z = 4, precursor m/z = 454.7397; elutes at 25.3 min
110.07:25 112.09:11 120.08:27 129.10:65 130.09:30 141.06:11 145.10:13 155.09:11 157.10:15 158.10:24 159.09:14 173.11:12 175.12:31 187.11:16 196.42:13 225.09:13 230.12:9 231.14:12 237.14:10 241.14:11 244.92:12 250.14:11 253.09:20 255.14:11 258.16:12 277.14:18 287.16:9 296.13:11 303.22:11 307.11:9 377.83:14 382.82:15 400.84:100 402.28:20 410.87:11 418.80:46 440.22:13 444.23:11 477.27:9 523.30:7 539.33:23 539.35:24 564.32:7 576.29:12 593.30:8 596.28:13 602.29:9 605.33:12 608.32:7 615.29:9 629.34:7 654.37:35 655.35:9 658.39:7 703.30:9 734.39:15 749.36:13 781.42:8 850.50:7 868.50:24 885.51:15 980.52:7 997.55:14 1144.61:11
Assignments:
303.22: y2+ +KR
402.28: y3+ +V
539.35: y4+ +H
654.37: y5+ +D
868.50: y7+ +TL
997.55: y8+ +E
1144.61: y9+ +F
850.50: y7-H2O+
980.52: y8-NH3+
110.07: immonium H
120.08: immonium F
Peptide matches: {"NATAGEKFETLDHVKR": 0.90}
Modifications: none
Molecular formula: C78H126N24O26
Explained intensity: 20%
Cleavages seen: 7 of 15
Protein: Phenylalanine--tRNA ligase beta subunit (pheT, Q8NQN6)
Protein positions: 300-315
Taxon: Corynebacterium glutamicum
Stretches of unproven order: N1-K7, T10-L11, K15-R16

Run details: Sample from Corynebacterium glutamicum ATCC 13032. Sample conditions: strain: ATCC 13032; genotype: wild type; material: cells; medium: glucose minimal medium; time: late exponential phase; treatment: regular iron; dose: 36 µM iron. Digested with trypsin. For these measurements the instrument was TripleTOF 6600.